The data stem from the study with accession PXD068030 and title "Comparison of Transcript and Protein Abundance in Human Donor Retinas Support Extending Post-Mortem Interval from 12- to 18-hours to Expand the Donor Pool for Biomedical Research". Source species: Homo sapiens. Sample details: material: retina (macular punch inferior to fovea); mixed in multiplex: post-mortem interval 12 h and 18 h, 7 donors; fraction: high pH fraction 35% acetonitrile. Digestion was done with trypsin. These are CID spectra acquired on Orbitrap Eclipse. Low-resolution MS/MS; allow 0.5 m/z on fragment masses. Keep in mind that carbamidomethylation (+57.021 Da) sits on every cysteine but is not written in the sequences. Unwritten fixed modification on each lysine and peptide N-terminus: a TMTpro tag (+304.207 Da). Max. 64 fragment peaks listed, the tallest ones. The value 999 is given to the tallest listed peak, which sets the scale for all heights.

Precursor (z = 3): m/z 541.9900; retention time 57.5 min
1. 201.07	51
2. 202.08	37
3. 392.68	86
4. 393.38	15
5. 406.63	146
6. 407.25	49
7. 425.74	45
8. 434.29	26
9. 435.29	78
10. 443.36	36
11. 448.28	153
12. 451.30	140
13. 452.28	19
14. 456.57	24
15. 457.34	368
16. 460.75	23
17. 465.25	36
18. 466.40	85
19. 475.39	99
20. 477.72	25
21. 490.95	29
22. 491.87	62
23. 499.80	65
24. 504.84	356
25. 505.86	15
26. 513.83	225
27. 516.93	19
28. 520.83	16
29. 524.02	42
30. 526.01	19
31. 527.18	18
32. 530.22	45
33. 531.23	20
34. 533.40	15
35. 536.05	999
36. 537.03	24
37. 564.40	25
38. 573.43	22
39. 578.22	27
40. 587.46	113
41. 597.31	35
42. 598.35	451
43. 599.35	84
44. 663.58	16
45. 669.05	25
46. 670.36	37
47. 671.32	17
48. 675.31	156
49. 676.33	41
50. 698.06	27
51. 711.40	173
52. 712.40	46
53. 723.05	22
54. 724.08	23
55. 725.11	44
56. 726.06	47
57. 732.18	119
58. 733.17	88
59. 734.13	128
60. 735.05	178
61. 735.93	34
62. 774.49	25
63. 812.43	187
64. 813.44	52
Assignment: CPLHTIFK 0.98
Mods: only the fixed ones; Elemental formula: C63[13C]14H124N14[15N]4O17S; Calculated mass: 1622.9464 Da; Error: +1.1 ppm; Share of listed intensity explained: 68%; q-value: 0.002; Protein match: 6-phosphofructo-2-kinase/fructose-2,6-bisphosphatase 2 (PFKFB2, O60825); Organism: Homo sapiens; Stretches of unproven order: P2-L3, H4-T5
Ions assigned: b4²⁺ or y4²⁺ (406.63); y1-NH3 (434.29); b5-H2O²⁺ (448.28); y1 (451.30); y1 M+1 (452.28); b5²⁺ (457.34); b1 (465.25); y5-H2O²⁺ (466.40); y5²⁺ (475.39); b6-H2O²⁺ (504.84); b6²⁺ (513.83); p-H2O³⁺ (536.05); b7²⁺ (587.46); y2 (598.35); y2 M+1 (599.35); b3 (675.31); b3 M+1 (676.33); y3 (711.40); y3 M+1 (712.40); y4 or b4 (812.43)